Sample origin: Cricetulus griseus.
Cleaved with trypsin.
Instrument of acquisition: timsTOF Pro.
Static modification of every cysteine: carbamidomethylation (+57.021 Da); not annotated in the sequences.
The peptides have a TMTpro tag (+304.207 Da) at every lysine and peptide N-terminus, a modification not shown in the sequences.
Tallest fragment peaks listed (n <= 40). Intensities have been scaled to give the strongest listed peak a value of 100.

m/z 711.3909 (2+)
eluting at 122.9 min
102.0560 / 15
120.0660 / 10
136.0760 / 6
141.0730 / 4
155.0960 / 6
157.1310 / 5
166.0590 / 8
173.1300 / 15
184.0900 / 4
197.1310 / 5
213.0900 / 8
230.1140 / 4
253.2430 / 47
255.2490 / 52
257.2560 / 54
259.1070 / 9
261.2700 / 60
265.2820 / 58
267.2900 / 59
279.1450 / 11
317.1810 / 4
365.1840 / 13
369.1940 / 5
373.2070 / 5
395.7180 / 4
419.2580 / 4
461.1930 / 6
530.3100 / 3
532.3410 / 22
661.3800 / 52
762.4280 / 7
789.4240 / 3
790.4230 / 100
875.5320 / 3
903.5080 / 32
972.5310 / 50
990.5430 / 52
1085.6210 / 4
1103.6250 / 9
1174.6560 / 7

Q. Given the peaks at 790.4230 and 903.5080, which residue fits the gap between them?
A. They sit 113.0850 apart, and that matches leucine or isoleucine (L/I) (residue mass 113.0841).

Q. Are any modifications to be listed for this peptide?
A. No modifications to list.

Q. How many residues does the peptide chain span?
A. 11 residues in total.

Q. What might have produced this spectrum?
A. GGLEELSLAQT (99%)

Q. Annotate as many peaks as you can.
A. 790.4230: b5; 661.3800: b4; 990.5430: b7; 972.5310: b7-H2O; 903.5080: b6; 532.3410: b3; 102.0560: y1-H2O; 120.0660: y1; 1103.6250: b8; 762.4280: a5; 1174.6560: b9; 230.1140: y2-H2O; 419.2580: b2; 1085.6210: b8-H2O

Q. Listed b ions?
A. b2, b3, b4, b5, b6, b7, b8 and b9.

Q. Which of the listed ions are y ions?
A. y1.

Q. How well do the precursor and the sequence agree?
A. -4.3 ppm, based on a calculated m/z of 711.3940.

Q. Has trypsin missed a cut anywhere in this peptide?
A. Zero missed sites.